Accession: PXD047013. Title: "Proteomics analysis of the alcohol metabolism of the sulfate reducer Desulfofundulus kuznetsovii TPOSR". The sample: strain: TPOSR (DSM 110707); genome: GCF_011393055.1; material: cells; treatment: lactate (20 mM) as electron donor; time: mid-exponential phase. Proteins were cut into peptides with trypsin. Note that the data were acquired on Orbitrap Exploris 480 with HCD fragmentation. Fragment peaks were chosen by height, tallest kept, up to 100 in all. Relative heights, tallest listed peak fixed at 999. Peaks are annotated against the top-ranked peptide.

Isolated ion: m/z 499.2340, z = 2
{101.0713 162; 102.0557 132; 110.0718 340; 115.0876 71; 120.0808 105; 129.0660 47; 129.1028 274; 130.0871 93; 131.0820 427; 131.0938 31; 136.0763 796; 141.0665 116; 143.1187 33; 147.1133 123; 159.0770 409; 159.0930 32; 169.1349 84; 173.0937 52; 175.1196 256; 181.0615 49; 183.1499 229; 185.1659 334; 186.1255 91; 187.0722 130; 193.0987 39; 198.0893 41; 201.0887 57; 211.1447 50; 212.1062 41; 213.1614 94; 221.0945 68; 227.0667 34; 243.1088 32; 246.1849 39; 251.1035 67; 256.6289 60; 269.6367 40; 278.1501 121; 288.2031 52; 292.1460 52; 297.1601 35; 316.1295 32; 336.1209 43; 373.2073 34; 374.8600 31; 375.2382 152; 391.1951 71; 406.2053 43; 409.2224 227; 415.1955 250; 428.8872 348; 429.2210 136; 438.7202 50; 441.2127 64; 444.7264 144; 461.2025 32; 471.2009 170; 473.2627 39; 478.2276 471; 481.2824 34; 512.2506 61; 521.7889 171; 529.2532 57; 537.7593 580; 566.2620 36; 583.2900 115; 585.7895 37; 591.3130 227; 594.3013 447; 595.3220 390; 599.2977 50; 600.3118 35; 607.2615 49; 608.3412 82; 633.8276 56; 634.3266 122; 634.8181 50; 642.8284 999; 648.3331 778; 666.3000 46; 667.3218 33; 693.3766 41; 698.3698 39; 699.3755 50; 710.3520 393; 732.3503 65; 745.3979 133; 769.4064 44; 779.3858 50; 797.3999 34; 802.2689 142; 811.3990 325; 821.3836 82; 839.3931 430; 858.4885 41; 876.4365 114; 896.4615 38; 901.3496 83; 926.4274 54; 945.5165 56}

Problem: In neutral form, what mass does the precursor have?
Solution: 996.453 Da; that is (m/z − 1.00728) times 2.

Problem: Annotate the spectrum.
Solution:
175.1196 → y1 +R
391.1951 → y3 +SE
478.2276 → y4 +S
591.3130 → y5 +L
648.3331 → y6 +G
811.3990 → y7 +Y
406.2053 → y7^2
926.4274 → y8 +D
187.0722 → b2 +AD
461.2025 → y4-17
159.0770 → a2
336.1209 → DYG internal
102.0557 → E immonium
136.0763 → Y immonium

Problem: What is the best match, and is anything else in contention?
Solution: ADYGLSSER
Confidence: confident
Likely also present: GKNDPAQQNPSIHTNFVK, 4+, precursor 499.51. Ions: y1 147.1133, b2 186.1255, b4 415.1955, b5 512.2506, b6 583.2900, y5 608.3412, y6 745.3979, y7 858.4885, y8 945.5165